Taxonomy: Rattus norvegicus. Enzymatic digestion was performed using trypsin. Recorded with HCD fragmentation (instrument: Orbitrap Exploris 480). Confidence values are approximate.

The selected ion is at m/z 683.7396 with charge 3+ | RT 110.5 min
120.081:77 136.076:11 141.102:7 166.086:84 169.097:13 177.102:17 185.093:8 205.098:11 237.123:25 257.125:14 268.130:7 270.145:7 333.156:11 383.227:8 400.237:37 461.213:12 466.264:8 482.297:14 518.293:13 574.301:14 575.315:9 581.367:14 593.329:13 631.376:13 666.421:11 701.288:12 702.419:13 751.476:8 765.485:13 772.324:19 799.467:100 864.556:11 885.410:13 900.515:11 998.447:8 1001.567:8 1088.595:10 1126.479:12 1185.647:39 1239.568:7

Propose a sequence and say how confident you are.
{"LGLPATIVVPSTTPALTIER": 0.99}

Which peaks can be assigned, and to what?
270.15 [internal PAT], 383.23 [internal LPAT], 400.24 [y7++], 482.30 [internal PATIV], 518.29 [y4], 581.37 [internal PATIVV], 593.33 [y11++], 631.38 [y5], 666.42 [b7], 702.42 [y6], 765.49 [b8], 799.47 [y7], 864.56 [b9], 900.52 [y8], 1001.57 [y9], 1088.60 [y10], 1185.65 [y11]

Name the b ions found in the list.
b7, b8 and b9.

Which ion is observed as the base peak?
The ion observed at m/z 799.467 is y7. It represents the last 7 residues (PALTIER), charge 1+.

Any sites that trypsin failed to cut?
Zero.

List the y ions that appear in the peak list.
y4, y5, y6, y7, y8, y9, y10 and y11.